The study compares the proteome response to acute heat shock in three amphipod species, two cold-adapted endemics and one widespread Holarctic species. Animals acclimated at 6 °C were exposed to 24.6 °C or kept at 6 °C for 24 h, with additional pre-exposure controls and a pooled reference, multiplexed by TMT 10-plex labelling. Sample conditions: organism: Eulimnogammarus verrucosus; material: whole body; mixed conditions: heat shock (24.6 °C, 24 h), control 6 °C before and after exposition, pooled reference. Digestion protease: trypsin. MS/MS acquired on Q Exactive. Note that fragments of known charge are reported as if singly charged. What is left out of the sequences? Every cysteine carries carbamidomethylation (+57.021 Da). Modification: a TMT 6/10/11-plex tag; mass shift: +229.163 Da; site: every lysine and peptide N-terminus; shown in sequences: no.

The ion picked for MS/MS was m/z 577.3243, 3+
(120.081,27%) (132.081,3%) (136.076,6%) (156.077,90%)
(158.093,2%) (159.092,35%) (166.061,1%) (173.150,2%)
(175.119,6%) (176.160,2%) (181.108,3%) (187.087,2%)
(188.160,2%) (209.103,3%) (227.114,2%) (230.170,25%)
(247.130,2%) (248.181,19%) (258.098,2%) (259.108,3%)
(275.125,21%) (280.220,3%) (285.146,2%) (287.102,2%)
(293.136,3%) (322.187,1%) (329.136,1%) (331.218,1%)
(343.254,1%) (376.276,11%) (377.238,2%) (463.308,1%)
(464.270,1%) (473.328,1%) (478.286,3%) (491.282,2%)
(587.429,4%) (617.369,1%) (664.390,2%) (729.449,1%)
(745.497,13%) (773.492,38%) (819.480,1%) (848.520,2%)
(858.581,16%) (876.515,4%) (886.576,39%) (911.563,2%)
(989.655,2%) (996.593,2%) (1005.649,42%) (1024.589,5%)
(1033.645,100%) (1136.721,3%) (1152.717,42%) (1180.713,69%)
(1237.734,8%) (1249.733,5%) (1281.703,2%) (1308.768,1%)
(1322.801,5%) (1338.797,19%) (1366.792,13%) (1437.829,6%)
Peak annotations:
m/z 156.077: y1 +H
m/z 293.136: y2 +H
m/z 587.429: b1 +K
m/z 773.492: b3 +GE
m/z 886.576: b4 +L
m/z 1033.645: b5 +F
m/z 1180.713: b6 +F
m/z 1366.792: b7 +W
m/z 1437.829: b8 +A
m/z 275.125: y2-H2O
m/z 745.497: a3
m/z 858.581: a4
m/z 1005.649: a5
m/z 1152.717: a6
m/z 1338.797: a7
m/z 181.108: int AH-CO
m/z 209.103: int AH
m/z 120.081: immonium F
m/z 159.092: immonium W
m/z 230.170: whole tag
Proposed sequence: KGELFFWAHH, probability 0.99
Molecular formula: C79[13C]8H122N18[15N]2O17 | Calculated monoisotopic mass: 1728.9506 Da | Mass error: +0.3 ppm | Intensity explained: 82% | Cleavages seen: 8 of 9 | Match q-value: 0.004 | Termini: one end was not made by the enzyme